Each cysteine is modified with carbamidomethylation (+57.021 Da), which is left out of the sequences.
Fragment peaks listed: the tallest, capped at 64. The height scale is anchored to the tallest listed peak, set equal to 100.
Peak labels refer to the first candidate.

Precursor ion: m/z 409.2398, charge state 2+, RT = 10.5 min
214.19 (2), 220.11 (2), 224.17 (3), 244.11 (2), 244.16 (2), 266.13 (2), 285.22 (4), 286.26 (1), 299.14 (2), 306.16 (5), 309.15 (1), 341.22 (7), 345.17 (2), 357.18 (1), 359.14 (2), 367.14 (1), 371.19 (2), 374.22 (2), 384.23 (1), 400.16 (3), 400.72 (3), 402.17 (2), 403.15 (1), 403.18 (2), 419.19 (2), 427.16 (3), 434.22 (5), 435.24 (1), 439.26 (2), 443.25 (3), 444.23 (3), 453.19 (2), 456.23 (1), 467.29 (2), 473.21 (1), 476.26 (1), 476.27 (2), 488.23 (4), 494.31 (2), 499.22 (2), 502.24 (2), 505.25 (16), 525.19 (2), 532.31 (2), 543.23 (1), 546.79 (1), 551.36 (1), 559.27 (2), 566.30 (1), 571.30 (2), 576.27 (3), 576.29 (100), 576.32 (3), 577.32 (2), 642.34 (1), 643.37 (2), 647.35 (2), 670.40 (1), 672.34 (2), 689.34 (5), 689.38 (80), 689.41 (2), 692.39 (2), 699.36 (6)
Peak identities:
y2 +MR: 306.16
y3 +Q: 434.22
y4 +A: 505.25
y5 +A: 576.29
y6 +L: 689.38
b6: 643.37
y4-NH3: 488.23
y5-NH3: 559.27
b2-H2O: 224.17
b5-H2O: 494.31
a2: 214.19
p-NH3^2: 400.72
int(LAAQ): 384.23
Top hit: KLAAQMR, probability 99%
Chemical formula: C34H64N12O9S
Theoretical neutral mass: 816.4640 Da
Error: +1.3 ppm
Cleavages seen: 6 of 6
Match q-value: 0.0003
Protein's organism: Caulobacter vibrioides
Observed mass: 816.465 Da
Residues the ladder does not order: none

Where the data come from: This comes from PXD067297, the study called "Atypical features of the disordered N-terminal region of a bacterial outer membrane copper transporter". Material from Caulobacter vibrioides NA1000 was analysed. Experimental condition: strain: NA1000; medium: PYE. For digestion, trypsin was used. Instrument of acquisition: timsTOF Pro.